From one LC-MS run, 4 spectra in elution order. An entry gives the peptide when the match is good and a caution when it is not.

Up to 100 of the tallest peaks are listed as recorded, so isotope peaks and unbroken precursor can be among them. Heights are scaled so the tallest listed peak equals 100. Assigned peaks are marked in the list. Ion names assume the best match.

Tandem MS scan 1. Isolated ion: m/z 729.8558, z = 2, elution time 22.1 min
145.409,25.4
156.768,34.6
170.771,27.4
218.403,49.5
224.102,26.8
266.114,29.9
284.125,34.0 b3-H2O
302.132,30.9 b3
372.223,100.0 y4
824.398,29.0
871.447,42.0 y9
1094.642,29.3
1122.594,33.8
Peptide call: ETAAQSPTAETPAGK [tentative, 60%]

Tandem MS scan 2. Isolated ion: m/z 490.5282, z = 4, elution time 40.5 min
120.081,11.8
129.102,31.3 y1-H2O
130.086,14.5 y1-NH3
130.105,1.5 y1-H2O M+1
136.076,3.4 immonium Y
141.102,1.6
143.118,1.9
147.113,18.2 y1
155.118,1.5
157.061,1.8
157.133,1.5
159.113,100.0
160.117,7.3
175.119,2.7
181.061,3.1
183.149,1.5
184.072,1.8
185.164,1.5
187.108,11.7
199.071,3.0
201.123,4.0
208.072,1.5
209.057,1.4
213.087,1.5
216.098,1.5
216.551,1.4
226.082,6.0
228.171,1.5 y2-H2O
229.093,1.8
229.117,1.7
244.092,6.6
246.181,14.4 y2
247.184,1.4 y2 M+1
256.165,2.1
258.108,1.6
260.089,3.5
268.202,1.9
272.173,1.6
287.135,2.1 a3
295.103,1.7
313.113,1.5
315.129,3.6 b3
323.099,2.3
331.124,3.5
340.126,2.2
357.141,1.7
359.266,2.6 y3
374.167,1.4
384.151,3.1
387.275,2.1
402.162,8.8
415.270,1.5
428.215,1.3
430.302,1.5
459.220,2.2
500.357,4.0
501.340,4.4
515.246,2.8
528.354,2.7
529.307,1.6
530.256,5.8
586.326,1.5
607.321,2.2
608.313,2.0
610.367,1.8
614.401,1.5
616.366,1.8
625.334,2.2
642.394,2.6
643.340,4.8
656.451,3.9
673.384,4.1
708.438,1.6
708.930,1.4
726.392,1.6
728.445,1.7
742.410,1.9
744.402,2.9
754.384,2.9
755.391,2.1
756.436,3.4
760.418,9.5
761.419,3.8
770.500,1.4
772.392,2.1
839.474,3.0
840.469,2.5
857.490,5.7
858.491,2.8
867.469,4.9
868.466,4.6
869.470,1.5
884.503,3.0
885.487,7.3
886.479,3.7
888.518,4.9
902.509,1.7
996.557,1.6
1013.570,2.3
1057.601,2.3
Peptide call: EGQTPLILASALGYEGIVK [fair, 75%]

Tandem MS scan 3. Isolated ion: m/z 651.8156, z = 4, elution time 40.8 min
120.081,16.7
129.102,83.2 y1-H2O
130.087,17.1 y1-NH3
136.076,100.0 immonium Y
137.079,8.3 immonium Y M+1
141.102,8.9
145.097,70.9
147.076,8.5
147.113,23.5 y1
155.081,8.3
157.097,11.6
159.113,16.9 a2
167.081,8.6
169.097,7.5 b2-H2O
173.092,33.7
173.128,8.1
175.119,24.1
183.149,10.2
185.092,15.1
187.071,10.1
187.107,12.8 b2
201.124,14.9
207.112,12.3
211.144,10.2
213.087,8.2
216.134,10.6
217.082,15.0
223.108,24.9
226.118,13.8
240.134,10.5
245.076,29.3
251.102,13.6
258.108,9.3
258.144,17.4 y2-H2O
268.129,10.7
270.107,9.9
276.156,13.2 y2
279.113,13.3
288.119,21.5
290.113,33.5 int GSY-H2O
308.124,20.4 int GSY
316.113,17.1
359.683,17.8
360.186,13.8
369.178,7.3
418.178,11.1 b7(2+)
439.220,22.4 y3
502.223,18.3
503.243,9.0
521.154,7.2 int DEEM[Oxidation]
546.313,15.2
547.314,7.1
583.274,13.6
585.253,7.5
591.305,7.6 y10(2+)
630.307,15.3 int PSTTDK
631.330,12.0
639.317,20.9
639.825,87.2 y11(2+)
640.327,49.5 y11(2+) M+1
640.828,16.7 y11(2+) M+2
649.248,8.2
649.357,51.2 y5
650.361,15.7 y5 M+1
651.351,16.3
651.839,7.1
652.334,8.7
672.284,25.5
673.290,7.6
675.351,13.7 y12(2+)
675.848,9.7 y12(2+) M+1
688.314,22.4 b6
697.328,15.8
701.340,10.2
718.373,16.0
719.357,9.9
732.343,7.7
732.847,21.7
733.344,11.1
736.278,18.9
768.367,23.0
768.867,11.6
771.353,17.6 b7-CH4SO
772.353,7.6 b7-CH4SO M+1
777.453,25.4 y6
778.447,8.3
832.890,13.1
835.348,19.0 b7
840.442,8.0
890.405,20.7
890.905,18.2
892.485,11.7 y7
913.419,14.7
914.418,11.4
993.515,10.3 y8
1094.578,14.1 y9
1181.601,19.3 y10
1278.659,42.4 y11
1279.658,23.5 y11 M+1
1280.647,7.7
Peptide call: VSKDEEM[Oxidation]LGSYAPSTTDKPIYEK [firm, 99%]
Bonds covered: 14 of 22

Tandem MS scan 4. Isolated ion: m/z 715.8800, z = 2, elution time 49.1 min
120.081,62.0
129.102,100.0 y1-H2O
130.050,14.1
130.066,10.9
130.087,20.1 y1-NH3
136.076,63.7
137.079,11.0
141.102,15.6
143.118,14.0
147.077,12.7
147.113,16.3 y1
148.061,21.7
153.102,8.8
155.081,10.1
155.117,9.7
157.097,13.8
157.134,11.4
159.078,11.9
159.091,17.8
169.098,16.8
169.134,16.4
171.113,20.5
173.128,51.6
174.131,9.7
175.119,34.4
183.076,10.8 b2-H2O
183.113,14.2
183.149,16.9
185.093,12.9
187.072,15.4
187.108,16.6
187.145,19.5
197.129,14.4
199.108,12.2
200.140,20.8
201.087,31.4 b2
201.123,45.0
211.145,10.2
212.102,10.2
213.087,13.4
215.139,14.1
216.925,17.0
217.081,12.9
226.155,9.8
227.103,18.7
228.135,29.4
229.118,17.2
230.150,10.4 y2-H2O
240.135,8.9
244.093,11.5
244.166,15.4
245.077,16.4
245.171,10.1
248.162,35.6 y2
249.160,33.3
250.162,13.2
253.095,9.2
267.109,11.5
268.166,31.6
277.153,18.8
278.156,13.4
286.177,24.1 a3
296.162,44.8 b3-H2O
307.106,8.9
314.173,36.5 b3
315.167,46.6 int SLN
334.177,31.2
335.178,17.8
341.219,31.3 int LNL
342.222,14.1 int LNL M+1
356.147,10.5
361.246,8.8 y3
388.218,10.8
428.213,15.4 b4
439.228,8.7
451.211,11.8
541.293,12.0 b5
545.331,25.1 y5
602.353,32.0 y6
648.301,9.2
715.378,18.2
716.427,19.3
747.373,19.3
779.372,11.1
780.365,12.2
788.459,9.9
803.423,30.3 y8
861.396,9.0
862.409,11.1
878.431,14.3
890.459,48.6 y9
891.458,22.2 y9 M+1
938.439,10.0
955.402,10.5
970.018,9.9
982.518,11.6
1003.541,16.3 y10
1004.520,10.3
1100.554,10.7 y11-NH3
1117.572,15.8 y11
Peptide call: [Acetyl]-ASLNLSSNGPSITK [firm, 99%]
Bonds covered: 10 of 13

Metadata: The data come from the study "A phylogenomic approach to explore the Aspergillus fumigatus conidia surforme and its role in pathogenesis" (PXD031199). Protease used: trypsin. Instrument of acquisition: Q Exactive HF.